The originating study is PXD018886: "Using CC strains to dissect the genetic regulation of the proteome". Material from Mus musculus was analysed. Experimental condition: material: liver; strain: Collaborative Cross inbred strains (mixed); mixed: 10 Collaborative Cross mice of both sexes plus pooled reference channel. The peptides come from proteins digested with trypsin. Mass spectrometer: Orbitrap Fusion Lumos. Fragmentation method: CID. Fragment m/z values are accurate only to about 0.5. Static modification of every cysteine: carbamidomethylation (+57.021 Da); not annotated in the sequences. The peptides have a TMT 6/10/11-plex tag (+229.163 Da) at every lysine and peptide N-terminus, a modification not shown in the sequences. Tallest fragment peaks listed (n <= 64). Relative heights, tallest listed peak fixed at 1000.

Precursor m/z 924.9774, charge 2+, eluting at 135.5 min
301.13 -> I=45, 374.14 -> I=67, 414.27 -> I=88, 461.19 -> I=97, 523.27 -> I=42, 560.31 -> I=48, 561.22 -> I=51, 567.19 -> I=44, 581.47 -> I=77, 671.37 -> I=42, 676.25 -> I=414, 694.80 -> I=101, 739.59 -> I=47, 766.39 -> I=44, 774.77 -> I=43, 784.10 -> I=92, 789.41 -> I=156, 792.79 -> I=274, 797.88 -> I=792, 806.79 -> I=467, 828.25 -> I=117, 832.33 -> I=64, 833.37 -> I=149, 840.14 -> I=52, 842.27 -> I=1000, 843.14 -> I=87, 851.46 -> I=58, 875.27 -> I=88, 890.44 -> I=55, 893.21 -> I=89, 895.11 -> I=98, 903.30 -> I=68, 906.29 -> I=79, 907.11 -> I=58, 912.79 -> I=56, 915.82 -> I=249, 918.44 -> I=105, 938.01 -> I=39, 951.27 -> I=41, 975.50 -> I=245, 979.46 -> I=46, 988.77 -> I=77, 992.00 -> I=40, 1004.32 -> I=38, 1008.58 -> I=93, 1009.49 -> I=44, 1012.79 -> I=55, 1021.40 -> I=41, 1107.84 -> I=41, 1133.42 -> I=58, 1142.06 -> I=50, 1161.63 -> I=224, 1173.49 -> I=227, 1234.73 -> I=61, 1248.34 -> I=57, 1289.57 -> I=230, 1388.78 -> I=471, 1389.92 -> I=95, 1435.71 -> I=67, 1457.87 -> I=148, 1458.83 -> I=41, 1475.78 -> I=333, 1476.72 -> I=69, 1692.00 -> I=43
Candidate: AIFDLEGWQVSHAF (near certain)
Modifications: only the fixed ones
Chemical formula: C85[13C]4H126N19[15N]O23
Precursor error: -0.4 ppm
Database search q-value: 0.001
Source protein: Alpha-tocopherol transfer protein (Ttpa, Q8BWP5)
Location: 156-169
Measured neutral mass: 1847.940 Da
Ions assigned: 301.13 is b1 | 374.14 is y3 | 414.27 is b2 | 461.19 is y4 | 560.31 is y5 | 561.22 is b3 | 671.37 is y6-NH3 | 676.25 is b4 | 774.77 is y13++ | 789.41 is b5 | 797.88 is b12-H2O++ | 806.79 is b12++ | 833.37 is b13-H2O++ | 842.27 is b13++ | 890.44 is a6 | 915.82 is p-H2O++ | 918.44 is b6 | 975.50 is b7 | 1161.63 is b8 | 1173.49 is y10 | 1289.57 is b9 | 1388.78 is b10 | 1389.92 is b10 isotope | 1435.71 is y12 | 1457.87 is b11-H2O | 1475.78 is b11 | 1476.72 is b11 isotope